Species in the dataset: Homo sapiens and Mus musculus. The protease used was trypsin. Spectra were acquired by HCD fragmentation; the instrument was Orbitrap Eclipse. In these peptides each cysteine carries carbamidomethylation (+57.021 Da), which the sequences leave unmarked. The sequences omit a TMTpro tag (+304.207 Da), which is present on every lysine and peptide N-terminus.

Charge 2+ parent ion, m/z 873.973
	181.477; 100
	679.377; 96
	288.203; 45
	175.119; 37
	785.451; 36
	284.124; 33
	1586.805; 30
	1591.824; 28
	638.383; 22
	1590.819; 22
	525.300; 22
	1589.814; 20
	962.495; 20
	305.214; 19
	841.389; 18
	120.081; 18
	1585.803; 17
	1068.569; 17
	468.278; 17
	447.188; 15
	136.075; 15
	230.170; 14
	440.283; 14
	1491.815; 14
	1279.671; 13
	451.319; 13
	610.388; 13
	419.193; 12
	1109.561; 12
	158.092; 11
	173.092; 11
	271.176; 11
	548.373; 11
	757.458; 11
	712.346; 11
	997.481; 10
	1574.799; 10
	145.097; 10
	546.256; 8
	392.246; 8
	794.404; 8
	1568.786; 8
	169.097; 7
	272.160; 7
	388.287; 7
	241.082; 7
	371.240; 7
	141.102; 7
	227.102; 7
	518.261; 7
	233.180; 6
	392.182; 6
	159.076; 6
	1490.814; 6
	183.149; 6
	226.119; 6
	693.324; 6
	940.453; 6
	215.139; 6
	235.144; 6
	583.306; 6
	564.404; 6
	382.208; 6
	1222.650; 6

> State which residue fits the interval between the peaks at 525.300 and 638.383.
The spacing of 113.083 matches leucine or isoleucine (L/I), whose residue mass is 113.084.

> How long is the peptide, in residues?
Length: 12 residues.

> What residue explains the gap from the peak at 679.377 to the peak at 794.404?
The gap comes to 115.027. The residue that fits is asparagine (N) with deamidation, residue mass 115.027.

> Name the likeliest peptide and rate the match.
YGLFPAN(+0.98)YVELR
P(correct): 99%
Not ruled out: n/a

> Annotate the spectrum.
| m/z | ion |
|---|---|
| 120.081 | immonium F |
| 136.075 | immonium Y |
| 141.102 | internal-PA-CO |
| 158.092 | y1-NH3 |
| 169.097 | internal-PA |
| 175.119 | y1 |
| 271.176 | y2-NH3 |
| 284.124 | internal-PAN(+0.98) |
| 288.203 | y2 |
| 305.214 | intact tag |
| 392.182 | internal-YVE |
| 440.283 | a1 |
| 447.188 | internal-PAN(+0.98)Y |
| 468.278 | b1 |
| 525.300 | b2 |
| 546.256 | internal-PAN(+0.98)YV |
| 610.388 | a3 |
| 638.383 | b3 |
| 679.377 | y5 |
| 757.458 | a4 |
| 785.451 | b4 |
| 794.404 | y6 |
| 962.495 | y8 |
| 1068.569 | b7 |
| 1109.561 | y9 |
| 1222.650 | y10 |
| 1279.671 | y11 |

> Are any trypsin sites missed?
No missed sites.

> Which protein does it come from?
Src substrate cortactin (CTTN, Q14247, Homo sapiens), residues 538 to 549; the same sequence is also encoded elsewhere (other genes: 1).

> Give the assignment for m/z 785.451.
That's b4 at m/z 785.451, in other words the first 4 residues (YGLF), charge 1+.

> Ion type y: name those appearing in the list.
y1, y2, y5, y6, y8, y9, y10 and y11.